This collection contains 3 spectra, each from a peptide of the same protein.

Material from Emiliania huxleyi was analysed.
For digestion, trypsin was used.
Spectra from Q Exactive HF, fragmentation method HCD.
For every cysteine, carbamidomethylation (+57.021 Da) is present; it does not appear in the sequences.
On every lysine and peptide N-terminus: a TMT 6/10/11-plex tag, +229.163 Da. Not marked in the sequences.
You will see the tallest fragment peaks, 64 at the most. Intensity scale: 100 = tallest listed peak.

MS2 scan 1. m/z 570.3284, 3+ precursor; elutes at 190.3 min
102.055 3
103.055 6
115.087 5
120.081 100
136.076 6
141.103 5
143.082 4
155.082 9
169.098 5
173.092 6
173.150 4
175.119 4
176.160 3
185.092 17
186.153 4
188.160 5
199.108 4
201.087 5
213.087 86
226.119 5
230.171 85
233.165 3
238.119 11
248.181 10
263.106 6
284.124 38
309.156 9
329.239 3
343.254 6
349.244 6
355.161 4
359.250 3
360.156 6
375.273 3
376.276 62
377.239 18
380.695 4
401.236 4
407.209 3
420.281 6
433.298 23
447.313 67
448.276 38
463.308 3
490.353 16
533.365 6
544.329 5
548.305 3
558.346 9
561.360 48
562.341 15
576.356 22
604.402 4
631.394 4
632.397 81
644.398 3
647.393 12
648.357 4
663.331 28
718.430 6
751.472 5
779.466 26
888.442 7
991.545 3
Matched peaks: 376.276 is y1 +K, 447.313 is y2 +A, 576.356 is y3 +E, 647.393 is y4 +A, 718.430 is y5 +A, 377.239 is b1 +F, 448.276 is b2 +A, 561.360 is b3 +L, 632.397 is b4 +A, 779.466 is b5 +F, 991.545 is b7 +PD, 359.250 is y1-NH3, 558.346 is y3-H2O, 349.244 is a1, 420.281 is a2, 533.365 is a3, 604.402 is a4, 751.472 is a5, 115.087 is int. AA-CO, 143.082 is int. AA, 173.092 is int. AE-CO, 185.092 is int. PD-CO, 201.087 is int. AE, 213.087 is int. PD, 284.124 is int. PDA, 355.161 is int. PDAA, 360.156 is int. FPD, 102.055 is imm E, 120.081 is imm F, 230.171 is tag ion
Leading candidate: FALAFPDAAEAK
Confidence in the match: near certain, 99%

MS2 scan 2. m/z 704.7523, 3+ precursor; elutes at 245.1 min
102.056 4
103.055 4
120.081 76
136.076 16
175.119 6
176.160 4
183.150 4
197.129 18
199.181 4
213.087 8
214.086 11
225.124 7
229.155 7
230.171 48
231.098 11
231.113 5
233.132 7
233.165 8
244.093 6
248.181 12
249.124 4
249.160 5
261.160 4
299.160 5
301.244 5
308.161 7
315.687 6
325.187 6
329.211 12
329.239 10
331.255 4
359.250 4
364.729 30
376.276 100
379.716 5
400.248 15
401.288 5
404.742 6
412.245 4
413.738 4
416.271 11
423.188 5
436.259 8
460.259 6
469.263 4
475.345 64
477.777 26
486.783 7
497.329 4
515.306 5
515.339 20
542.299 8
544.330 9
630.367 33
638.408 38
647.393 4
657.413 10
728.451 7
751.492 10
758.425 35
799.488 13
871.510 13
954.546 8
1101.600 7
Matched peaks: 376.276 is y1 +K, 475.345 is y2 +V, 638.408 is y3 +Y, 751.492 is y4 +L, 329.239 is b1 +V, 416.271 is b2 +S, 515.339 is b3 +V, 630.367 is b4 +D, 758.425 is b5 +Q, 871.510 is b6 +L, 1101.600 is b8 +TE, 359.250 is y1-NH3, 497.329 is b3-H2O, 954.546 is b7-H2O, 301.244 is a1, 213.087 is int. TE-H2O, 231.098 is int. TE, 233.165 is int. FL-CO, 244.093 is int. DQ, 261.160 is int. FL, 102.056 is imm E, 120.081 is imm F, 136.076 is imm Y, 230.171 is tag ion
Leading candidate: VSVDQLTEFLLYVK
Confidence in the match: near certain, 99%

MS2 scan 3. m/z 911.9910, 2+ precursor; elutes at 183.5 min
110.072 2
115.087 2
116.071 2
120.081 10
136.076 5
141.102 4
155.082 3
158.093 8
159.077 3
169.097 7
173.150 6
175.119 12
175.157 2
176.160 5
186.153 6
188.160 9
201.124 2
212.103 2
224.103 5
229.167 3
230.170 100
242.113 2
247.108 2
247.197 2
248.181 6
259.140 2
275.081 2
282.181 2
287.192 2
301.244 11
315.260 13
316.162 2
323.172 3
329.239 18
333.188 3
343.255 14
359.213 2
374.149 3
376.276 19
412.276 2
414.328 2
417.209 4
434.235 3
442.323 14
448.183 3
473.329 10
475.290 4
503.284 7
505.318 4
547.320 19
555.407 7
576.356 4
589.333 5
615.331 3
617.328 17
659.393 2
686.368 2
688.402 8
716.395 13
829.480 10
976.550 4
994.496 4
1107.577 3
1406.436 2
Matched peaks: 175.119 is y1 +R, 333.188 is y3 +GT, 434.235 is y4 +T, 547.320 is y5 +I, 994.496 is y9, 1107.577 is y10 +I, 343.255 is b1 +L, 503.284 is b2 +C, 617.328 is b3 +N, 716.395 is b4 +V, 829.480 is b5 +I, 976.550 is b6 +F, 158.093 is y1-NH3, 259.140 is y2-NH3, 316.162 is y3-NH3, 417.209 is y4-NH3, 315.260 is a1, 475.290 is a2, 589.333 is a3, 688.402 is a4, 374.149 is int. CNV, 448.183 is int. FAND, 120.081 is imm F, 230.170 is tag ion
Leading candidate: LCNVIFANDITGTR
Confidence in the match: near certain, 99%

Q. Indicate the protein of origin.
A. CRAL-TRIO domain-containing protein (EMIHUDRAFT_349824, R1EAZ3).

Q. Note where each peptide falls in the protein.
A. FALAFPDAAEAK (72-83), VSVDQLTEFLLYVK (169-182), LCNVIFANDITGTR (199-212).

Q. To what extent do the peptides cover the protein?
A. That is 40 of 318 residues, so 13%.